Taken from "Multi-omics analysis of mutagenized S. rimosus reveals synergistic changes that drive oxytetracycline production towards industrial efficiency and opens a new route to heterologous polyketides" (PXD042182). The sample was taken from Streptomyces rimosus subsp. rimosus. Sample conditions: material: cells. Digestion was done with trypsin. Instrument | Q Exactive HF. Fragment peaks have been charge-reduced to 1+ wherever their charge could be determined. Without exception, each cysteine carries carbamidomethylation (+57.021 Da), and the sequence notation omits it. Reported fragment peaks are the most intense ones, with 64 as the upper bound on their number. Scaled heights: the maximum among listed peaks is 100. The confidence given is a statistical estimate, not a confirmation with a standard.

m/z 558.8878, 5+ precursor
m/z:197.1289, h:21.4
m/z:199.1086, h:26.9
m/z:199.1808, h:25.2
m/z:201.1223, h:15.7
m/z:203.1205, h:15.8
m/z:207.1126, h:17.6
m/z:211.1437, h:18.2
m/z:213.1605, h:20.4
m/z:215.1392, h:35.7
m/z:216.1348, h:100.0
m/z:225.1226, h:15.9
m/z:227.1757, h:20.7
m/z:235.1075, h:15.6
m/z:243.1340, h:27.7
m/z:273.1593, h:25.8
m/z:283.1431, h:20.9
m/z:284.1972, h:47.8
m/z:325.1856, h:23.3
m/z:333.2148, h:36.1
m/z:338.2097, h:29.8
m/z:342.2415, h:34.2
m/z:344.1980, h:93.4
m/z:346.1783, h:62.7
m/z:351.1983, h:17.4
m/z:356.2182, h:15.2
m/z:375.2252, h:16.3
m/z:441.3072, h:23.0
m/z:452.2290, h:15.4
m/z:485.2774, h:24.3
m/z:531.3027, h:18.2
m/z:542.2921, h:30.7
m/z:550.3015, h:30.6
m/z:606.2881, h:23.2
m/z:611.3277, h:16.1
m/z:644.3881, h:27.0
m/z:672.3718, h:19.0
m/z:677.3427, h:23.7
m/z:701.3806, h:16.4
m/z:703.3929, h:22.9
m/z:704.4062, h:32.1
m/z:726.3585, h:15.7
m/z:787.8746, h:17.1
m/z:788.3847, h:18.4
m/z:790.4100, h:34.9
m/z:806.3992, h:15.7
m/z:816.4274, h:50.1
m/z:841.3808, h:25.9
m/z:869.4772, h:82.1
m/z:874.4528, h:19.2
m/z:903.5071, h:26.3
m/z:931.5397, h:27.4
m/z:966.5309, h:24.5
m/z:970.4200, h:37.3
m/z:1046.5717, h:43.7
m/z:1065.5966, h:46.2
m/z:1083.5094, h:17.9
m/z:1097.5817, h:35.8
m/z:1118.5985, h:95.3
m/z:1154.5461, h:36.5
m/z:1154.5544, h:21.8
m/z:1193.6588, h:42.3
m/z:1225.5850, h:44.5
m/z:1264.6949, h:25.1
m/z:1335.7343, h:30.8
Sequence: KHAGHAVPAPVQAAMVAALEDDAHVER
P(correct): 0.99
Molecular formula: C120H192N38O37S | Calculated monoisotopic mass: 2789.4031 Da | Error: -0.2 ppm | Share of listed intensity explained: 26% | Bond coverage: 14 of 26 | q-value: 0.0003 | Protein: LL-diaminopimelate aminotransferase (dapL1, A0ABY3YSN7) | Position in protein: 246-272 | Species: Streptomyces rimosus | Measured neutral mass: 2789.403 Da | Residues the ladder does not order: K1-V7, P8-A9, M15-V16, A23-R27
Marked peaks:
869.4772 b_9
1065.5966 b_11
1225.5850 y_11
1193.6588 b_12
970.4200 y_8
1154.5461 y_10
1335.7343 b_14
841.3808 y_7
1264.6949 b_13
966.5309 b_10
325.1856 PVQ internal
1083.5094 y_9
351.1983 b_7^2
701.3806 b_7
611.3277 y_5
726.3585 y_6